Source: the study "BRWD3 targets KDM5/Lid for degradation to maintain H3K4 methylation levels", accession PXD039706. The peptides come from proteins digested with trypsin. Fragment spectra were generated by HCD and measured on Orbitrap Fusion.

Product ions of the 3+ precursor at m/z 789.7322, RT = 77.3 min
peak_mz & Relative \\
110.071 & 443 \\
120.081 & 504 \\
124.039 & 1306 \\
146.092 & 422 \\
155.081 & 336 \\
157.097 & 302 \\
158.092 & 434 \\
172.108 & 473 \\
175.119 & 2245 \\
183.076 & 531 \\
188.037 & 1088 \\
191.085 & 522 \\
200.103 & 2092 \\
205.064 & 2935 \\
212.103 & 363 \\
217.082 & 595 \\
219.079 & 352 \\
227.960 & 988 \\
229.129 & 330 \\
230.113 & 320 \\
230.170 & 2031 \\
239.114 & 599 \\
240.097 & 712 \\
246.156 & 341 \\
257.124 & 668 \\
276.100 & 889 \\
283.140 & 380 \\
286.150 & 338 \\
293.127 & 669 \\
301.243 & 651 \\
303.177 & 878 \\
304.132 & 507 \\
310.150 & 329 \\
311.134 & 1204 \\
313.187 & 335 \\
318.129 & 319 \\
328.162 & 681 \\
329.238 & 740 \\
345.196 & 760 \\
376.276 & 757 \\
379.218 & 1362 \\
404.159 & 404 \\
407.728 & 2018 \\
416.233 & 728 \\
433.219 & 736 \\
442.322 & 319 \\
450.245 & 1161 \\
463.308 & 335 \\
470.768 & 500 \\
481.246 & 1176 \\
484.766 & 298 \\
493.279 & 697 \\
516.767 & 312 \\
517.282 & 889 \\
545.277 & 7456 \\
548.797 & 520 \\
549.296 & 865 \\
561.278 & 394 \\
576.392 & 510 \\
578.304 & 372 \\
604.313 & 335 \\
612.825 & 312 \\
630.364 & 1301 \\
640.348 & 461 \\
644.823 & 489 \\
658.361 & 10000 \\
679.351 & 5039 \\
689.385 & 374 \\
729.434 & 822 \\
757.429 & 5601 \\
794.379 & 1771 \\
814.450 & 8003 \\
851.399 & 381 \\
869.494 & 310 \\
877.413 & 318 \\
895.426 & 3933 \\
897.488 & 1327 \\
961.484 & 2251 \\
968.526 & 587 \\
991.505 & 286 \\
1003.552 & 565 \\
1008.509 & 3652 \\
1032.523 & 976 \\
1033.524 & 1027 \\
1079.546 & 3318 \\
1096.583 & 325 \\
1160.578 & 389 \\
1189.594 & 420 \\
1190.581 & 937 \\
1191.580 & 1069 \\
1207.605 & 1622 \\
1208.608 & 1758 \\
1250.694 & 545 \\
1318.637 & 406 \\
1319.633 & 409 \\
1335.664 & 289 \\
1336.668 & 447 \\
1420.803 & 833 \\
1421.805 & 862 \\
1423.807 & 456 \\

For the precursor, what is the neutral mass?
Taking the proton mass 1.00728 off the m/z and then multiplying by 3 gives 2366.175 Da.

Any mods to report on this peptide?
Yes - a TMT 6/10/11-plex tag on the N-terminus and oxidation on M7.

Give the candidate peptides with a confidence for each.
[TMT6plex]-DAEIVGM[Oxidation]AQQALTDTQFGAR 99%

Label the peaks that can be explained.
F immonium at 120.081, internal-VG at 157.097, y1-NH3 at 158.092, internal-AQ-CO at 172.108, y1 at 175.119, internal-M[Oxidation]A-CO at 191.085, internal-AQ at 200.103, internal-GM[Oxidation] at 205.064, internal-TQ-H2O at 212.103, internal-TD at 217.082, internal-M[Oxidation]A at 219.079, y2-NH3 at 229.129, internal-TQ at 230.113, cleaved tag at 230.170, y2 at 246.156, internal-QQ at 257.124, internal-GM[Oxidation]A at 276.100, y3-NH3 at 286.150, y3 at 303.177, internal-VGM[Oxidation] at 304.132, internal-QAL at 313.187, internal-TDT at 318.129, internal-AQQ at 328.162, b1 at 345.196, internal-GM[Oxidation]AQ at 404.159, b2 at 416.233, y4-NH3 at 433.219, y4 at 450.245, a3 at 517.282, b3 at 545.277, y5-NH3 at 561.278, y5 at 578.304, a4 at 630.364, b4-H2O at 640.348, b4 at 658.361, y6 at 679.351, a5 at 729.434, b5 at 757.429, y7 at 794.379, b6 at 814.450, y8-H2O at 877.413, y8 at 895.426, b7-CH4SO at 897.488, b7 at 961.484, b8-CH4SO at 968.526, y9 at 1008.509, b8 at 1032.523, b8 M+1 at 1033.524, y10 at 1079.546, b9-CH4SO at 1096.583, b9 at 1160.578, y11-H2O at 1189.594, y11-NH3 at 1190.581, y11-NH3 M+1 at 1191.580, y11 at 1207.605, y11 M+1 at 1208.608, y12-NH3 at 1318.637, y12-NH3 M+1 at 1319.633, y12 at 1335.664, y12 M+1 at 1336.668

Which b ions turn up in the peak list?
b1, b2, b3, b4, b5, b6, b7, b8 and b9.

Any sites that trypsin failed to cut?
Missed sites: 0.

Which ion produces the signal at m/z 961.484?
The identity of the m/z 961.484 peak is b7: the first 7 residues (DAEIVGM), charge 1+.